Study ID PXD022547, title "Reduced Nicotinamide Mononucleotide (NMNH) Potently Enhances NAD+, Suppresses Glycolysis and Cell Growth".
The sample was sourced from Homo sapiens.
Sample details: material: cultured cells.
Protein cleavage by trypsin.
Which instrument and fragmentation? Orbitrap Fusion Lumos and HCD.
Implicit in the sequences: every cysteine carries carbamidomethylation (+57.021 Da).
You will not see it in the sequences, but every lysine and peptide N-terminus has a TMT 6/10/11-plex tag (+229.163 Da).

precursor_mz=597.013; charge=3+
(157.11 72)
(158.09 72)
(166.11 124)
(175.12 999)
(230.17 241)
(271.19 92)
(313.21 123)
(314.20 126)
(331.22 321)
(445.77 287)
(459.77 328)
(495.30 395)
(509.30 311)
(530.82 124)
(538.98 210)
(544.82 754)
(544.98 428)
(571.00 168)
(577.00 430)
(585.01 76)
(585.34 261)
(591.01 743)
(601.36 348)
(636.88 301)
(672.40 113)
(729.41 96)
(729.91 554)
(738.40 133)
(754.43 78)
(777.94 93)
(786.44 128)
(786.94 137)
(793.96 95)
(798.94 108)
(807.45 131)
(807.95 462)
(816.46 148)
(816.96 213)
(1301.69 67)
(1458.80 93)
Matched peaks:
  175.12 y1 +R
  331.22 y2 +R
  166.11 y2^2
  459.77 b4^2
  509.30 b5^2 +V
  544.82 b6^2 +A
  601.36 b7^2 +I
  636.88 b8^2 +A
  672.40 b9^2 +A
  729.91 b10^2 +D
  157.11 y1-18
  158.09 y1-17
  313.21 y2-18
  314.20 y2-17
  754.43 y7-18
  591.01 p-18^3
  230.17 cleaved tag
Best match: GKNCVAIAADRR, 99%
Mods: only the fixed ones
Explained intensity: 56%
Backbone bonds with an ion: 8 of 11
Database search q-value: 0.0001
From protein: Proteasome subunit beta type-3 (PSMB3, P49720)
Taxon: Homo sapiens
Measured neutral mass: 1788.017 Da
Stretches of unproven order: G1-C4